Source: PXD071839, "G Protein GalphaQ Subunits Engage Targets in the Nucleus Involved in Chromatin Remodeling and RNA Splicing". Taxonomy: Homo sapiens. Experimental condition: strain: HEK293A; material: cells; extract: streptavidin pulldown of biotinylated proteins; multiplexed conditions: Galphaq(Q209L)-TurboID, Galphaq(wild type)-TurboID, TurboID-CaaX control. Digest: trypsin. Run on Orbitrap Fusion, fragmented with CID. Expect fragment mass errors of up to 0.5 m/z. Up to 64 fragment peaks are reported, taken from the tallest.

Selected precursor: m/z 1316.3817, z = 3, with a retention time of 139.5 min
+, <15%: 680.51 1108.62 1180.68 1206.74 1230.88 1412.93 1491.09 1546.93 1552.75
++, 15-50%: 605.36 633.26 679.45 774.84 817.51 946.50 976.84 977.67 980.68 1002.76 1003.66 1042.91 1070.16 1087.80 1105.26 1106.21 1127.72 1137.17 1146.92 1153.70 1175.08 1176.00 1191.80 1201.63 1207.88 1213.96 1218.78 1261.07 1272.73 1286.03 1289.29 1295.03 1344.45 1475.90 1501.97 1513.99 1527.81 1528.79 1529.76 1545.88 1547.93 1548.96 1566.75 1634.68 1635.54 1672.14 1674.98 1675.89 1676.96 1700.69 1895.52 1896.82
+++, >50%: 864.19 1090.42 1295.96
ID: [TMTpro]-GDINIEGPSMNIEGPDLN[Deamidated]VEGPEGGLK[TMTpro]GPK[TMTpro]
ID confidence: 80%
Alternatives: something unlisted, probability 20%
Annotated peaks: y3 at 605.36; b5 at 817.51; b6 at 946.50; y14(2+) at 1002.76; y16(2+) at 1108.62; y17(2+) at 1137.17; b20-H2O(2+) at 1191.80; y18(2+) at 1201.63; y6 at 1207.88; y9 at 1491.09; b12-H2O at 1527.81; b12 at 1545.88; b12 isotope at 1546.93; y10 at 1547.93; y10 isotope at 1548.96; b27(2+) at 1672.14; b13 at 1674.98; b13 isotope at 1675.89; b28(2+) at 1700.69